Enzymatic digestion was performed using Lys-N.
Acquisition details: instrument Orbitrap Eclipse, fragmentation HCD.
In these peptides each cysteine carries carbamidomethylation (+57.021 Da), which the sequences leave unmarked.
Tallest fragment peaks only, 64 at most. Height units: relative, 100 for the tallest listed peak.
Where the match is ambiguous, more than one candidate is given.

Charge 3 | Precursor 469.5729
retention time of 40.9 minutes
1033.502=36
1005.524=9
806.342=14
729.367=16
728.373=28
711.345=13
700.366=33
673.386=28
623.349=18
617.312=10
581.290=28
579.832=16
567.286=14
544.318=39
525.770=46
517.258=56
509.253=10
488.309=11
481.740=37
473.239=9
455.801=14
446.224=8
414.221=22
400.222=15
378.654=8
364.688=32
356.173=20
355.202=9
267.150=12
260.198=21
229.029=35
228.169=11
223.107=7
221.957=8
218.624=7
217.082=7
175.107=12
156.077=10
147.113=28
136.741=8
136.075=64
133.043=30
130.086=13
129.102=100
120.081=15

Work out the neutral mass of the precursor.
Evaluating 3 × (m/z − 1.00728) gives 1405.697 Da.

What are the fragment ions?
175.107 -> y2, 228.169 -> b2, 446.224 -> b7^2, 481.740 -> b8^2, 1033.502 -> b9, 517.258 -> b9^2, 581.290 -> b10^2, 120.081 -> Imm-F, 136.075 -> Imm-Y

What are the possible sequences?
KVYFHTDAAQAVG, confident

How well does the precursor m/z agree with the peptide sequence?
Calculation gives m/z 469.5736, hence an error of -1.5 ppm.

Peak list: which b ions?
b2, b7, b8, b9 and b10.